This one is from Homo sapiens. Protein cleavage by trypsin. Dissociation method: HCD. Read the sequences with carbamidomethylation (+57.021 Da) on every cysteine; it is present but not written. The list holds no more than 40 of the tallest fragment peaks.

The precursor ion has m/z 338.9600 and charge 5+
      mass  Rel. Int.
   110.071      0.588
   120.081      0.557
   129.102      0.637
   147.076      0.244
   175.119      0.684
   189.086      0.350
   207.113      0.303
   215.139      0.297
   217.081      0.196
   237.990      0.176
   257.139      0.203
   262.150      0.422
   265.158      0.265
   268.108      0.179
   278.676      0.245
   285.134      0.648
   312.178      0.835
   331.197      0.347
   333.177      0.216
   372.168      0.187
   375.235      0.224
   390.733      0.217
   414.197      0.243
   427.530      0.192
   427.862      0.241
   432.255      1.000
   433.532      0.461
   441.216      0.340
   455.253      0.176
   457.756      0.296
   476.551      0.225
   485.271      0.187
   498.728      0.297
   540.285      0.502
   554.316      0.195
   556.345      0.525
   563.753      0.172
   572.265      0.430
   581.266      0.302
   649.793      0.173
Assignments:
175.119  y(1)
312.178  y(2)
554.316  y(4)
581.266  y(9)++
649.793  y(10)++
433.532  y(10)+++
333.177  y(5)-H2O++
441.216  y(7)-H2O++
498.728  y(8)-H2O++
572.265  y(9)-H2O++
372.168  SFH internal
110.071  immonium H
120.081  immonium F
Rank 1: ASSFHFDSEENKHR (prob. 0.90)
Modifications: none; Molecular formula: C72H103N23O25; Calculated monoisotopic mass: 1689.7495 Da; Precursor mass error: +8.3 ppm; Backbone bonds with an ion: 5 of 13; Observed mass: 1689.764 Da